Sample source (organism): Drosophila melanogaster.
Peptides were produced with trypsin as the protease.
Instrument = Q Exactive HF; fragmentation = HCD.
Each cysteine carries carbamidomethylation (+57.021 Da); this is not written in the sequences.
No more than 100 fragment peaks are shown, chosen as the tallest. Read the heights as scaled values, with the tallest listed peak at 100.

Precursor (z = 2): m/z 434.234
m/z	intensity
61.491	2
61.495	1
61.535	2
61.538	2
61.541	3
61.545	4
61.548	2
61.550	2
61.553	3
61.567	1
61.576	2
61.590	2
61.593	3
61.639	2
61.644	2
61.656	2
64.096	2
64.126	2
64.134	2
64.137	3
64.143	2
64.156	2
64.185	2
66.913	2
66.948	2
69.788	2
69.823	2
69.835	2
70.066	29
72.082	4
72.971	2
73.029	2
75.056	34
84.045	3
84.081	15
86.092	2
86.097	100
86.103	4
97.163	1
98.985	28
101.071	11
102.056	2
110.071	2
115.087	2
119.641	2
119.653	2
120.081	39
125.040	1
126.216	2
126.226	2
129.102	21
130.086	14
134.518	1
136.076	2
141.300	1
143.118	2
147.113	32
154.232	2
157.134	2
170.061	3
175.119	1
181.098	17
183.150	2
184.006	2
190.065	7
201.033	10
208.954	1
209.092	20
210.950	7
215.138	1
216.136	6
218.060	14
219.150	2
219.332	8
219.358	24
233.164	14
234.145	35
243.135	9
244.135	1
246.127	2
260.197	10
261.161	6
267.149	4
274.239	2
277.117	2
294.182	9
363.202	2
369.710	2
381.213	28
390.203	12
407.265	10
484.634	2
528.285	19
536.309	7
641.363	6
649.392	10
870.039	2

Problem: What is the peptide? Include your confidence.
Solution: {"EPLFFSK": 0.99}

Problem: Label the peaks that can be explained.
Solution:
  70.066 imm. P
  84.045 imm. E-H2O
  84.081 imm. K-NH3
  86.097 imm. L/I
  102.056 a1
  120.081 imm. F
  129.102 y1-H2O
  130.086 y1-NH3
  147.113 y1
  209.092 b2-H2O
  216.136 y2-H2O
  233.164 int LF-CO
  234.145 y2
  261.161 int LF
  363.202 y3-H2O
  369.710 y6^2+
  381.213 y3
  528.285 y4
  641.363 y5

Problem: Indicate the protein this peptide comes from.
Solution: GH23390p (Dmel\CG6028, Q95SI7), residues 106 to 112.

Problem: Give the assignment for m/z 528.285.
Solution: Ion y4 is the peak at m/z 528.285: the last 4 residues (FFSK), charge 1+.

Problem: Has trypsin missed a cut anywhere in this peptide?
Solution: No site was missed.